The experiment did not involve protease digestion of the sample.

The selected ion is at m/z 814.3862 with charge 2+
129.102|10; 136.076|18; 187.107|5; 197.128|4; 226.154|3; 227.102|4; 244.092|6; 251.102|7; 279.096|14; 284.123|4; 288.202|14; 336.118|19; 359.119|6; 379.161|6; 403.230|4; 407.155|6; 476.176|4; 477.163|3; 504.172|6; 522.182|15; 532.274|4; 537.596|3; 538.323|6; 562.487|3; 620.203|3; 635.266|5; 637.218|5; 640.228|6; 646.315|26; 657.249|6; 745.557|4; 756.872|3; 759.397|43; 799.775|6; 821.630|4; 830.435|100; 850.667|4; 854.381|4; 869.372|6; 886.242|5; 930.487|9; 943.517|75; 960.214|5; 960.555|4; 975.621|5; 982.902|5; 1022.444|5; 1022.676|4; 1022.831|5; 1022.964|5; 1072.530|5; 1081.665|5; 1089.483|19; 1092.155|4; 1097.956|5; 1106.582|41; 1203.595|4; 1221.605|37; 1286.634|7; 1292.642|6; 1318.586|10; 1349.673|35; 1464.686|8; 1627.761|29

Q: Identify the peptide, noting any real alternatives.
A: YDGADYLALNEDLR
Confidence: firm, 99%

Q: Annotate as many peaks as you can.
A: 288.202 y2, 403.230 y3, 532.274 y4, 646.315 y5, 759.397 y6, 830.435 y7, 943.517 y8, 1106.582 y9, 1221.605 y10, 1292.642 y11, 1349.673 y12, 1464.686 y13, 279.096 b2, 336.118 b3, 407.155 b4, 522.182 b5, 869.372 b8, 1203.595 y10-H2O, 504.172 b5-H2O, 251.102 a2, 379.161 a4, 1627.761 p, 244.092 internal-NE, 359.119 internal-NED, 136.076 immonium Y

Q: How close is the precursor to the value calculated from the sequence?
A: Theory gives m/z 814.3836; the error is then +3.2 ppm.

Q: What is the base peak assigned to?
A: At m/z 830.435 the ion is y7, which denotes the last 7 residues (ALNEDLR), charge 1+.

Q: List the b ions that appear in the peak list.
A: b2, b3, b4, b5 and b8.